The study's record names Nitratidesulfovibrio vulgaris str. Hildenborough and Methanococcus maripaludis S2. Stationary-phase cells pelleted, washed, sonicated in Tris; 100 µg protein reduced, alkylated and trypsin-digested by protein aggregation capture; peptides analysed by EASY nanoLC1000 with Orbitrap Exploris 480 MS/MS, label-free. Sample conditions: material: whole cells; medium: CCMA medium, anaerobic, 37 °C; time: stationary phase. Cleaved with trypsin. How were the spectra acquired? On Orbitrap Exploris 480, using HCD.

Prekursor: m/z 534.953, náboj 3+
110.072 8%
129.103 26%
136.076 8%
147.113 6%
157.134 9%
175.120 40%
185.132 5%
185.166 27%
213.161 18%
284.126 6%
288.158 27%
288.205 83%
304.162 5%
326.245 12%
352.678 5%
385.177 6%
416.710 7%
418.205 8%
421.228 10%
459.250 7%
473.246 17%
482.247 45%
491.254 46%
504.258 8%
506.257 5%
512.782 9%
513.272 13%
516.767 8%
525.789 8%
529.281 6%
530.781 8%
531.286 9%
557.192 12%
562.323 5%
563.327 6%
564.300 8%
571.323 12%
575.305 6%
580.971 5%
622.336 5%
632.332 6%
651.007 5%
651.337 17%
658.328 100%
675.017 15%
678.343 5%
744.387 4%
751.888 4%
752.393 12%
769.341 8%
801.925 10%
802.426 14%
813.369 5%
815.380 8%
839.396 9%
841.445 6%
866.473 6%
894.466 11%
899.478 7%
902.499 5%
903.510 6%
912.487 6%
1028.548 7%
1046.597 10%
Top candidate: RRFDEAGISPADIR - 99%
Modified residues: none | Molecular formula: C68H111N23O22 | Monoisotopic mass: 1601.8274 Da | Intensity explained: 42% | Bonds covered: 7 of 13 | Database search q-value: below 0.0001 | Protein match: Phenylacetate-coenzyme A ligase (paaK-2, Q72BM0) | Protein's organism: Nitratidesulfovibrio vulgaris | Neutral mass: 1601.837 Da
Peak labels: {"175.120": "y1", "284.126": "internal-PAD", "288.158": "b4 2+", "288.205": "y2", "352.678": "b5 2+", "416.710": "b7 2+", "473.246": "b8 2+", "506.257": "y10-NH3 2+", "516.767": "b9 2+", "529.281": "precursor-NH3 3+", "571.323": "y5", "575.305": "b4", "658.328": "b12 2+", "801.925": "precursor 2+", "802.426": "precursor 2+ isotope", "815.380": "b7-NH3", "1028.548": "y10"}